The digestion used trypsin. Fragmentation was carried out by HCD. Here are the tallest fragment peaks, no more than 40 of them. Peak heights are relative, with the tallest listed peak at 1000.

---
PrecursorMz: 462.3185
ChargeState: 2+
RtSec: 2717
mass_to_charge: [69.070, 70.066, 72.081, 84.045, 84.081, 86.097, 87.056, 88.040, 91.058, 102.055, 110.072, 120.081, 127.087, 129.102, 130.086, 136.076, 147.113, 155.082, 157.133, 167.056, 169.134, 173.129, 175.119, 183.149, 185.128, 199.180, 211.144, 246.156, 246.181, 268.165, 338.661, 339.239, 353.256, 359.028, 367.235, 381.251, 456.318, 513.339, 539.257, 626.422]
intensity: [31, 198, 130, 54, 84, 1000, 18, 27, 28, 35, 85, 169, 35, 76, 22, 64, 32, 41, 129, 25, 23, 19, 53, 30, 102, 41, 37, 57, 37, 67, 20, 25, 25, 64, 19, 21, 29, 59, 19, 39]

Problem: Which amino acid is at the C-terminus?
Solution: Lysine, written K.

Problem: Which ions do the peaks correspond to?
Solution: 70.066 [Imm-P]; 72.081 [Imm-V]; 84.081 [Imm-K-NH3]; 86.097 [Imm-L/I]; 127.087 [int(GP-CO)]; 129.102 [y1-H2O]; 130.086 [y1-NH3]; 147.113 [y1]; 155.082 [int(GP)]; 157.133 [a2]; 183.149 [int(PL-CO)]; 185.128 [b2]; 211.144 [int(PL)]; 246.181 [y2]; 268.165 [int(LGP)]; 367.235 [int(GPLV)]; 381.251 [int(ILGP)]; 456.318 [y4]; 513.339 [y5]; 626.422 [y6]

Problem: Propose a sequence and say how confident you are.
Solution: LAILGPLVK
Estimated confidence: 99%

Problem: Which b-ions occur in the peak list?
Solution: b2.

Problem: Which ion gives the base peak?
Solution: You are looking at Imm-L/I at m/z 86.097, which corresponds to the immonium ion of leucine or isoleucine.

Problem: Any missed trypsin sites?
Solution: None.

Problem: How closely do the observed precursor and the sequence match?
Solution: Compared with the calculated m/z (462.3180), the error amounts to +1.0 ppm.